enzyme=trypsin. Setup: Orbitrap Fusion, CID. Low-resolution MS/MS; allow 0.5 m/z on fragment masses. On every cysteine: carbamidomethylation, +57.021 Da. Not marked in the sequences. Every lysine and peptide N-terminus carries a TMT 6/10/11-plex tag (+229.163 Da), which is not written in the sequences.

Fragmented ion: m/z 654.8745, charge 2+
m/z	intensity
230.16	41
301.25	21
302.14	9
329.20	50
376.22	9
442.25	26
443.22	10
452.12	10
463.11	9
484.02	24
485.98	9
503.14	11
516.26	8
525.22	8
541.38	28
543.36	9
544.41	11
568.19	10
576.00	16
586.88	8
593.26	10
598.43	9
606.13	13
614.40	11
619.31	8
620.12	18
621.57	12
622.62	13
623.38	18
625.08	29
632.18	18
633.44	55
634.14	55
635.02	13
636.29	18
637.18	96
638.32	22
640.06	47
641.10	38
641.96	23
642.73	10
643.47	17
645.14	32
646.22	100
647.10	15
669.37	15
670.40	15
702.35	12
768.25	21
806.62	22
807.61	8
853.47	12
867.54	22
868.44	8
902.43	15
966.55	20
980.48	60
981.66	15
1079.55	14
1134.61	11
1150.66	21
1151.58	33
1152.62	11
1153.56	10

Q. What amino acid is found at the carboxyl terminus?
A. It is arginine (R).

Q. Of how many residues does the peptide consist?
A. Number of residues: 9.

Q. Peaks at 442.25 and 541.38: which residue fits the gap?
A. The match is valine (V): gap 99.13, residue mass 99.07.

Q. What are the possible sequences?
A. {"VLVQHCPAR": "firm"}

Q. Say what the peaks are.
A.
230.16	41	?
301.25	21	a1
302.14	9	?
329.20	50	b1
376.22	9	?
442.25	26	b2
443.22	10	b2+i
452.12	10	?
463.11	9	?
484.02	24	?
485.98	9	?
503.14	11	y4
516.26	8	?
525.22	8	?
541.38	28	b3
543.36	9	?
544.41	11	?
568.19	10	?
576.00	16	?
586.88	8	?
593.26	10	?
598.43	9	?
606.13	13	?
614.40	11	?
619.31	8	?
620.12	18	?
621.57	12	?
622.62	13	?
623.38	18	?
625.08	29	?
632.18	18	?
633.44	55	?
634.14	55	?
635.02	13	?
636.29	18	?
637.18	96	?
638.32	22	?
640.06	47	?
641.10	38	?
641.96	23	?
642.73	10	?
643.47	17	?
645.14	32	?
646.22	100	precursor-H2O²⁺
647.10	15	?
669.37	15	b4
670.40	15	?
702.35	12	?
768.25	21	y6
806.62	22	b5
807.61	8	b5+i
853.47	12	?
867.54	22	y7
868.44	8	y7+i
902.43	15	?
966.55	20	b6
980.48	60	y8
981.66	15	y8+i
1079.55	14	?
1134.61	11	b8
1150.66	21	?
1151.58	33	?
1152.62	11	?
1153.56	10	?

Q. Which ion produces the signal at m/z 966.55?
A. m/z 966.55, ion b6, the first 6 residues (VLVQHC), charge 1+.

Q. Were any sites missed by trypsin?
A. There are none.

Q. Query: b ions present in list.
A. b1, b2, b3, b4, b5, b6 and b8.

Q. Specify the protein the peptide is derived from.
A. Lysine-specific demethylase 2A (KDM2A, Q9Y2K7), residues 835 to 843.